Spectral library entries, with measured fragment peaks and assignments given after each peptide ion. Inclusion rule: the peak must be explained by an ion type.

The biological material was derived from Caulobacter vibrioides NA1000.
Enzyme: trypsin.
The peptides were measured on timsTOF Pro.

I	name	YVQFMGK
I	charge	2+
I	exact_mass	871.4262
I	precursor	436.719
    235.142	36.0% <a(2)>
    335.175	37.6% <y(3)>
    375.205	8.3% <internal VQF>
    391.200	2.9% <b(3)>
    407.174	2.4% <internal QFM>
    464.193	8.7% <internal QFMG>
    482.242	30.7% <y(4)>
    593.271	100.0% <y(5)-NH3>
    610.302	25.2% <y(5)>
    709.368	58.9% <y(6)>
Estimated confidence: very high

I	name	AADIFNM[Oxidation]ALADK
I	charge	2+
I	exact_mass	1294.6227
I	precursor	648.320
    244.131	4.0% <y(2)-H2O>
    258.108	39.3% <b(3)>
    262.140	8.0% <y(2)>
    300.158	3.9% <internal ADI>
    333.173	26.2% <y(3)>
    343.200	15.5% <a(4)>
    371.195	4.9% <b(4)>
    375.202	4.6% <internal IFN>
    446.261	19.7% <y(4)>
    517.303	5.4% <y(5)>
    664.331	13.2% <y(6)>
    714.379	17.9% <y(7)-CH4SO>
    778.376	21.2% <y(7)>
    779.339	6.1% <b(7)>
    861.444	32.5% <y(8)-CH4SO>
    925.446	100.0% <y(8)>
    974.532	3.5% <y(9)-CH4SO>
    1038.533	17.3% <y(9)>
    1089.559	6.9% <y(10)-CH4SO>
    1153.559	16.8% <y(10)>
Estimated confidence: very high

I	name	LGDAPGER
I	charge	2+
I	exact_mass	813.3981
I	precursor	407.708
    229.619	1.6% <y(4)++>
    258.144	12.9% <a(3)>
    268.130	1.6% <b(3)-H2O>
    286.140	8.1% <b(3)>
    304.156	5.1% <y(2)>
    339.164	1.6% <b(4)-H2O>
    342.163	1.5% <y(7)-H2O++>
    357.181	1.4% <b(4)>
    361.182	11.8% <y(3)>
    441.210	33.6% <y(4)-NH3>
    458.237	69.0% <y(4)>
    511.248	1.5% <b(6)>
    512.247	3.7% <y(5)-NH3>
    529.273	82.9% <y(5)>
    627.277	3.9% <y(6)-NH3>
    644.301	37.2% <y(6)>
    683.309	6.9% <y(7)-H2O>
    701.324	100.0% <y(7)>
Estimated confidence: very high

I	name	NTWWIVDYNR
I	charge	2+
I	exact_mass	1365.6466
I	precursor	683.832
    279.095	5.0% <internal DY>
    300.169	2.4% <internal WI>
    345.172	6.1% <internal WW-CO>
    373.163	3.5% <internal WW>
    384.166	14.3% <b(3)-H2O>
    402.178	17.2% <b(3)>
    452.224	13.0% <y(3)>
    514.263	3.7% <internal WIVD>
    560.260	6.6% <a(4)>
    567.253	22.9% <y(4)>
    576.280	10.1% <y(8)++>
    587.297	3.3% <internal TWWI>
    588.256	16.3% <b(4)>
    666.320	100.0% <y(5)>
    762.378	5.7% <y(6)-NH3>
    779.411	68.0% <y(6)>
    965.480	25.5% <y(7)>
    1151.550	9.0% <y(8)>
Estimated confidence: very high